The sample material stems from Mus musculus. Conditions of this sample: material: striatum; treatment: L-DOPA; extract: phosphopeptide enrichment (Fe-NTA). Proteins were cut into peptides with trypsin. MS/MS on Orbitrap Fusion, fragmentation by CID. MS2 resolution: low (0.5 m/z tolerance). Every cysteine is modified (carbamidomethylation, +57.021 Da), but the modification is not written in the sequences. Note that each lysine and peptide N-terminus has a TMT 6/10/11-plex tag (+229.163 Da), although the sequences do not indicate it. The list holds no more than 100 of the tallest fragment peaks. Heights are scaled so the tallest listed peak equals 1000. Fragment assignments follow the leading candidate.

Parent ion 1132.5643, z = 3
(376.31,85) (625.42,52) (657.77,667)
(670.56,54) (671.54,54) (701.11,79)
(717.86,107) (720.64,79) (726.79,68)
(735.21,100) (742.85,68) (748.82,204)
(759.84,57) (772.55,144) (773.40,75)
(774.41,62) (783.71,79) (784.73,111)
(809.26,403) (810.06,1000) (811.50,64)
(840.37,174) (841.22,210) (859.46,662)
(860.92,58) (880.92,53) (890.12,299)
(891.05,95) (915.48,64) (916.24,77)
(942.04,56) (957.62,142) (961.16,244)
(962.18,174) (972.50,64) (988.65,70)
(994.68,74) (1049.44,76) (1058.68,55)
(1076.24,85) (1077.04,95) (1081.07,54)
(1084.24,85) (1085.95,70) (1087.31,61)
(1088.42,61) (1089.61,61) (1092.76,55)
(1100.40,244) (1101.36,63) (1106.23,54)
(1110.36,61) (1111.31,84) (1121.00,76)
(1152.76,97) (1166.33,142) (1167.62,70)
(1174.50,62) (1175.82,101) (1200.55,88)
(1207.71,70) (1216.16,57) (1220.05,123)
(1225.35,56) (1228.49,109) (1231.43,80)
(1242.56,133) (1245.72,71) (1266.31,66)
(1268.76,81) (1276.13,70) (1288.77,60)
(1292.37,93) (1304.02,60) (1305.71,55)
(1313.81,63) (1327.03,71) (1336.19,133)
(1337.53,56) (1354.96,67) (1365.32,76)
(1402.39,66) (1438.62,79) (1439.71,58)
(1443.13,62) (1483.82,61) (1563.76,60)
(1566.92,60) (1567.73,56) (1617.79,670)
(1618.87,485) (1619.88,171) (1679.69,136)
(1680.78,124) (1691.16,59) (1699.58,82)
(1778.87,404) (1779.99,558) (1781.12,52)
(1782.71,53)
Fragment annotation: 1617.79: y13, 657.77: y4, 859.46: y6, 1618.87: y13 isotope, 1778.87: b15, 809.26: y13 2+, 890.12: b15 2+, 841.22: b15-H3PO4 2+, 840.37: b14 2+ or b6-H3PO4, 772.55: y5, 1679.69: b14, 1680.78: b14 isotope, 1220.05: b22-H3PO4 2+, 376.31: y1, 1438.62: b11, 773.40: y5 isotope, 915.48: y15 2+, 972.50: y7, 1110.36: b8, 1566.92: b13, 1439.71: b11 isotope, 1567.73: b13 isotope, 1106.23: b20-H3PO4 2+, 625.42: b4-H3PO4
What it could be:
* QVS[Phospho]VTNDGSQLGALVPSECGDLSDPALK [low]
* QVSVT[Phospho]NDGSQLGALVPSECGDLSDPALK [very low]
* QVSVTNDGS[Phospho]QLGALVPSECGDLSDPALK [very low]
Protein: IQ motif and SEC7 domain-containing protein 1 (Iqsec1, Q8R0S2)
Position in protein: 195-222
Neutral mass: 3394.671 Da